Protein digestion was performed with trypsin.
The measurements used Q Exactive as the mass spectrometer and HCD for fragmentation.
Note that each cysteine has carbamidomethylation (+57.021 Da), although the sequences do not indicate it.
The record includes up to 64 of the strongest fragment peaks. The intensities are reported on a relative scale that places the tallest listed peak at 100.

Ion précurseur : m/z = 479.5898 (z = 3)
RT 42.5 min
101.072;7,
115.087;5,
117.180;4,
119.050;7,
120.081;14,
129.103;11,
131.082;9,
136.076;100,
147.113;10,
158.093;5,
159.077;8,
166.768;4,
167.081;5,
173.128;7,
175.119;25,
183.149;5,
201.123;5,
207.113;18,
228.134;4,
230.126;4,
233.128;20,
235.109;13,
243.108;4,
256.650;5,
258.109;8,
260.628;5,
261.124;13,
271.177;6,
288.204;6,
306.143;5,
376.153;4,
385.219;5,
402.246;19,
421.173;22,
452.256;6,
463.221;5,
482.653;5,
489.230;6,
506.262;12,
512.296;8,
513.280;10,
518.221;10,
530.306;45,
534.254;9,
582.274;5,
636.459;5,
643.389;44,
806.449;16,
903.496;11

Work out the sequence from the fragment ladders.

Charge 3+ and m/z 479.5898 put the neutral mass of the precursor at 1435.748 Da.

y series, C-terminal end first, starting from the mass of water plus a proton (19.018):
y1 175.119: +156.101 = R
y2 288.204: +113.085 = L/I
y3 402.246: +114.042 = N
y4 530.306: +128.060 = Q
y5 643.389: +113.083 = L/I
y6 806.449: +163.060 = Y
y7 903.496: +97.047 = P
The whole peptide (MH+) lies 533.26 above the last y ion, matching a gap, not read here

b series, read from the N-terminus, beginning at a proton (1.007):
b2 235.109: +234.102 = a gap that fits A + Y, or F + S, or H + P (order open)
b3 306.143: +71.034 = A
b4 421.173: +115.030 = D
b5 534.254: +113.081 = L/I

What the steps support is [234.102]ADLPYLQNLR; they leave the rest open. Mass does not tell L from I, so L stands for either.

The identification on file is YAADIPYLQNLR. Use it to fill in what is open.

- YA: calculated 234.100, observed 234.102
Calculated mass 1435.746 Da; observed 1435.748 Da.

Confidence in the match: 99%
Ions assigned: 101.072 is imm. Q, 136.076 is imm. Y, 158.093 is y1-NH3, 175.119 is y1, 207.113 is a2, 228.134 is internal-NL, 233.128 is internal-PY-CO, 235.109 is b2, 243.108 is internal-QN, 258.109 is internal-AAD, 261.124 is internal-PY, 271.177 is y2-NH3, 288.204 is y2, 306.143 is b3, 385.219 is y3-NH3, 402.246 is y3, 421.173 is b4, 452.256 is y7++, 506.262 is a5, 512.296 is y4-H2O, 513.280 is y4-NH3, 530.306 is y4, 534.254 is b5, 643.389 is y5, 806.449 is y6, 903.496 is y7